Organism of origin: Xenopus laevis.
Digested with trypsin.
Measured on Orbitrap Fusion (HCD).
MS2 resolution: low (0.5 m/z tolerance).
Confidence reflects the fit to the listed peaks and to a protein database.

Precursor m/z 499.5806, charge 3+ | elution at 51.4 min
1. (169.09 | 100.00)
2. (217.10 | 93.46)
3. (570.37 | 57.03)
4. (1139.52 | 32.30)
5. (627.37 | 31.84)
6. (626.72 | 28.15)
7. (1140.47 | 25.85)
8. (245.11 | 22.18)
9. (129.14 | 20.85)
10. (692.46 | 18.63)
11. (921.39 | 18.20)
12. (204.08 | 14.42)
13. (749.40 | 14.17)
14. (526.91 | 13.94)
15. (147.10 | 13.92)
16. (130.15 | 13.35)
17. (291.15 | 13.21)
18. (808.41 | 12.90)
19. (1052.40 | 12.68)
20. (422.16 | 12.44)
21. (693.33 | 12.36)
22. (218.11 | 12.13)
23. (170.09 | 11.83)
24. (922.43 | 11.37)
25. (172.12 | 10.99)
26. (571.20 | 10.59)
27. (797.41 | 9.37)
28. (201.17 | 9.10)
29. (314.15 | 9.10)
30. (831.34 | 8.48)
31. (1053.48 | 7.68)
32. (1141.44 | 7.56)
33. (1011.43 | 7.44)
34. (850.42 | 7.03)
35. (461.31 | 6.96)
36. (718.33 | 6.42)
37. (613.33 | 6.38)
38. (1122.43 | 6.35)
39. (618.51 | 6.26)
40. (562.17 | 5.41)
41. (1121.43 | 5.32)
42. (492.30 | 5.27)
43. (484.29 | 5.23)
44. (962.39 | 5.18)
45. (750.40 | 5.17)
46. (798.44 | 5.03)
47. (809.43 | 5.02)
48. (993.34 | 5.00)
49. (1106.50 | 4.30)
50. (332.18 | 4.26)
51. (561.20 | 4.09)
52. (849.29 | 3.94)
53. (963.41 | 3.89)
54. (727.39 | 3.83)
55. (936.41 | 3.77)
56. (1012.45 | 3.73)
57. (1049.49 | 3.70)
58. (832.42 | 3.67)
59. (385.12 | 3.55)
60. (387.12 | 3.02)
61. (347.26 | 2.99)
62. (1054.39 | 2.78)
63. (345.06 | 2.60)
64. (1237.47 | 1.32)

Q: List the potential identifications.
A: LMISMLDRDMSGK
Conf.: confident, 99%

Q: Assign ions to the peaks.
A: [(147.10, "y1"), (204.08, "y2"), (291.15, "y3"), (422.16, "y4"), (347.26, "y6^2+"), (808.41, "y7"), (921.39, "y8"), (461.31, "y8^2+"), (1052.40, "y9"), (526.91, "y9^2+"), (1139.52, "y10"), (570.37, "y10^2+"), (626.72, "y11^2+"), (692.46, "y12^2+"), (245.11, "b2"), (129.14, "y1-18"), (1122.43, "y10-17"), (561.20, "y10-18^2+"), (217.10, "a2"), (809.43, "y7 isotope"), (922.43, "y8 isotope"), (1053.48, "y9 isotope"), (1140.47, "y10 isotope")]

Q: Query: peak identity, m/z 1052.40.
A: m/z 1052.40 is identified as y9, representing the last 9 residues (MLDRDMSGK), charge 1+.